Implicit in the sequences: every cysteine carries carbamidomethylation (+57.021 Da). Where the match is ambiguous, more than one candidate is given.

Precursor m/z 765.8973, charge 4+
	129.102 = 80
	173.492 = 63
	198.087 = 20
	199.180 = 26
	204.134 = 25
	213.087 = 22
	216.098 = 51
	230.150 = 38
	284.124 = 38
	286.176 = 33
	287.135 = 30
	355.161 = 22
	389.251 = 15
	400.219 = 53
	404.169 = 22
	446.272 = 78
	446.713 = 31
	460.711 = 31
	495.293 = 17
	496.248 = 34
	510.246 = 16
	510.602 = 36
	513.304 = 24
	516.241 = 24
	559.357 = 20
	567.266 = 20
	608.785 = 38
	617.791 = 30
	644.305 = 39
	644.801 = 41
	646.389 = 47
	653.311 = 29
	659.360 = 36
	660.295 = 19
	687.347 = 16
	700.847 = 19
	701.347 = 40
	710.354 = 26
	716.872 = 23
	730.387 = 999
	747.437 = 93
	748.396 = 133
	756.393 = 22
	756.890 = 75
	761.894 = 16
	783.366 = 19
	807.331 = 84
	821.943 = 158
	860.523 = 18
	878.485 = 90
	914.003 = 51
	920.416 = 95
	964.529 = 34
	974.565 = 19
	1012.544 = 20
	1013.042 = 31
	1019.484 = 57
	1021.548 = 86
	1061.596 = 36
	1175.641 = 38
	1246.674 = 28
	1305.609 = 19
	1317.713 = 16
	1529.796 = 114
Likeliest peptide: TKNGDSGM[Oxidation]LVNTALLPDAANSNITSIGGKGK
Assignment confidence: very high
Lower-ranked matches: -
Mods: oxidation on M8 | Elemental formula: C127H218N38O47S | Theoretical neutral mass: 3059.5557 Da | Mass error: +1.4 ppm | Matched intensity: 60% | Bonds covered: 24 of 30 | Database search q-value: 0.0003
Ion assignments:
821.943  y17++
1529.796  y16
920.416  b9
747.437  y8
878.485  y18++
1021.548  y21++
807.331  b8
129.102  y1-H2O
446.272  y5
756.890  y16-NH3++
1019.484  b10
400.219  NTAL internal
216.098  NT internal
914.003  y19++
646.389  y7
644.801  b13-NH3++
644.305  b13-H2O++
284.124  PDA internal
608.785  b12-H2O++
1175.641  y12
230.150  b2
659.360  y14++
510.602  y16+++
1061.596  y11
964.529  y20++
286.176  TAL internal
460.711  b9++
1013.042  y21-NH3++
287.135  NTA internal
617.791  b12++
653.311  b13++
1246.674  y13
204.134  y2
516.241  b5
716.872  y15++
213.087  PD internal
404.169  b8++
756.393  y16-H2O++
355.161  PDAA internal
1012.544  y21-H2O++
198.087  NT-H2O internal
559.357  y6
567.266  b11++
700.847  b14-H2O++
1305.609  b13
974.565  y10
660.295  b7
860.523  y9
1317.713  y14
510.246  b10++
389.251  y4

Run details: Digestion was done with trypsin. MS2 spectra: HCD, acquired on Orbitrap Fusion.